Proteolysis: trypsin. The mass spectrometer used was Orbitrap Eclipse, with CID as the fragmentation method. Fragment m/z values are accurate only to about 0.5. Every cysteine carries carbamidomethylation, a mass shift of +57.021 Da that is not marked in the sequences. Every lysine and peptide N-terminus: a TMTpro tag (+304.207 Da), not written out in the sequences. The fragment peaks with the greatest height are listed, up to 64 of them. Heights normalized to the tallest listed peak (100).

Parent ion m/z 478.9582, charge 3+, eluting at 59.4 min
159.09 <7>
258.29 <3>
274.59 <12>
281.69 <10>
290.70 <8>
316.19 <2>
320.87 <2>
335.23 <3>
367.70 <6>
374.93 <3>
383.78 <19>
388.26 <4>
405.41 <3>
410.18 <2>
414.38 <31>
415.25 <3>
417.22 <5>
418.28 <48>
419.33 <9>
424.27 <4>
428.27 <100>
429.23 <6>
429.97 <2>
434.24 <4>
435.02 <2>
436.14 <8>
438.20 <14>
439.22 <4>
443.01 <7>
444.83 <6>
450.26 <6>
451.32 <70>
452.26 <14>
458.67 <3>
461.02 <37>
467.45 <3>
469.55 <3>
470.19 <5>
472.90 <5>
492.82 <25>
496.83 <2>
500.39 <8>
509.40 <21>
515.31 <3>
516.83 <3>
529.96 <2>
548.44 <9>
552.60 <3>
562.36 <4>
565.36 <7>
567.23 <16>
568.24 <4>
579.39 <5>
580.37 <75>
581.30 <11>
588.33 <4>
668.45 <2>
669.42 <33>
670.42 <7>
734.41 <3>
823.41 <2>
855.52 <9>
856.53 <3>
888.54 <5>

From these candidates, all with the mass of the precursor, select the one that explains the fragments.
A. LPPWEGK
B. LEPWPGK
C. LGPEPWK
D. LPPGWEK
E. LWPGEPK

D, peptide LPPGWEK.

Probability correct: 99%
What each peak is:
| m/z | ion |
|---|---|
| 451.32 | y1 |
| 580.37 | y2 |
| 383.78 | y3²⁺ |
| 823.41 | y4 |
| 461.02 | y5²⁺ |
| 509.40 | y6²⁺ |
| 418.28 | b1 |
| 515.31 | b2 |
| 669.42 | b4 |
| 335.23 | b4²⁺ |
| 855.52 | b5 |
| 428.27 | b5²⁺ |
| 492.82 | b6²⁺ |
| 562.36 | y2-H2O |
| 159.09 | Imm-W |
| 419.33 | b1 13C |
| 452.26 | y1 13C |
| 581.30 | y2 13C |
| 670.42 | b4 13C |
| 856.53 | b5 13C |